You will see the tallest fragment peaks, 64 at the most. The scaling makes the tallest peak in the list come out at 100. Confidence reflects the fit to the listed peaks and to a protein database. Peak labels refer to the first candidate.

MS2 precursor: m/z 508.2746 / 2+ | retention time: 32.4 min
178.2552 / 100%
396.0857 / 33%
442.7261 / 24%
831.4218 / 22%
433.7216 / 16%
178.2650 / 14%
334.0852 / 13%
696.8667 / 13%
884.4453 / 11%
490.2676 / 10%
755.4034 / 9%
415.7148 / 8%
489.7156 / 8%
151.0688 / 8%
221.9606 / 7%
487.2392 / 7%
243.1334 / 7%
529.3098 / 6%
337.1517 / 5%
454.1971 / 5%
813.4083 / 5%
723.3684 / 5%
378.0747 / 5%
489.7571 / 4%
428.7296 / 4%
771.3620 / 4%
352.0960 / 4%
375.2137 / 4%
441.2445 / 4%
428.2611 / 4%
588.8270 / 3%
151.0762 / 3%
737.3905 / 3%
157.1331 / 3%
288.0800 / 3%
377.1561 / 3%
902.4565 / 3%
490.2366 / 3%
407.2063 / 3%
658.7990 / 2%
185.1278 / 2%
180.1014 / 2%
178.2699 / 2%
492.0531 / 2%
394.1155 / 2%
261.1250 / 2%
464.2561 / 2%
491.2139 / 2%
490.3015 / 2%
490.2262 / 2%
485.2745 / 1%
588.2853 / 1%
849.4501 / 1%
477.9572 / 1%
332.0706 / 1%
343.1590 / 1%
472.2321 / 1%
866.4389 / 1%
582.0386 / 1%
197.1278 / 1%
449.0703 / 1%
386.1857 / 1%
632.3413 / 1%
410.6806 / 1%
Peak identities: 157.1331 a2 | 185.1278 b2 | 243.1334 y2-H2O | 407.2063 y7-H2O^2 | 428.2611 b4 | 433.7216 b8-H2O^2 | 442.7261 b8^2 | 487.2392 y4 | 529.3098 b5 | 588.2853 y5 | 737.3905 b7-H2O | 755.4034 b7 | 813.4083 y7-H2O | 831.4218 y7 | 866.4389 b8-H2O | 884.4453 b8 | 902.4565 y8
Sequences that fit:
* IASRTPEEL (70%)
* LASRTPEEI (25%)
I/L variants: identical fragment masses.
Neutral mass: 1014.535 Da

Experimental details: The sample is from Homo sapiens. Sample details: material: brain tumor tissue; clinical group: medulloblastoma; extract: HLA class I immunoprecipitation (W6/32). Note that the peptides were measured with no protease digestion. Instrument = Orbitrap Fusion Lumos; fragmentation = CID.